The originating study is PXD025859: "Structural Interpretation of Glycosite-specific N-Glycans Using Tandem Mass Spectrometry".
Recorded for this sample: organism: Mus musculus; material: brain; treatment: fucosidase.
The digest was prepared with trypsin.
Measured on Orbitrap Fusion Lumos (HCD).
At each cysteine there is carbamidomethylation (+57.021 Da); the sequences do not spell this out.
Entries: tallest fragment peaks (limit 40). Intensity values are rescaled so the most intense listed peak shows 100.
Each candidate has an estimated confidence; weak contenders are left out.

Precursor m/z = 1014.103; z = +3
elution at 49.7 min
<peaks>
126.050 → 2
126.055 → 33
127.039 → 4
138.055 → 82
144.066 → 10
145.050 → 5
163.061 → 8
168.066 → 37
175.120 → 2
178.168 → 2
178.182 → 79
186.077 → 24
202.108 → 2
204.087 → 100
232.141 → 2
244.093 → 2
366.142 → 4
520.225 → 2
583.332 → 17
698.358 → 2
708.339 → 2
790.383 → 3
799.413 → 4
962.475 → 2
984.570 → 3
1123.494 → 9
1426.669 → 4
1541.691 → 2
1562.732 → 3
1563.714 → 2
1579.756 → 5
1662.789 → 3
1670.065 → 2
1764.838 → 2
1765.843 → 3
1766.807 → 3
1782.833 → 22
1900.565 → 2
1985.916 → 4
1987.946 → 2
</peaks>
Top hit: IQDFN(HexNAc4Hex4)YTDHTLGR, probability 90%
PTMs: an N-glycan of composition HexNAc4Hex4 on N5 | Cleavages seen: 6 of 12 | Neutral mass: 3039.287 Da | Residues whose order the peaks leave open: I1-N5, H9-L11
Fragment matches: y1+ 175.120, y2+ 232.141, y5+ 583.332, y6+ 698.358, y7+ 799.413, y8+ 962.475, HexNAc fragment 138.055, HexNAc fragment 144.066, HexNAc-2H2O 168.066, HexNAc-H2O 186.077, HexNAc 204.087, HexHexNAc 366.142, Y0++ 790.383, Y0+ 1579.756, Y1+ 1782.833, Y2+ 1985.916, internal QD 244.093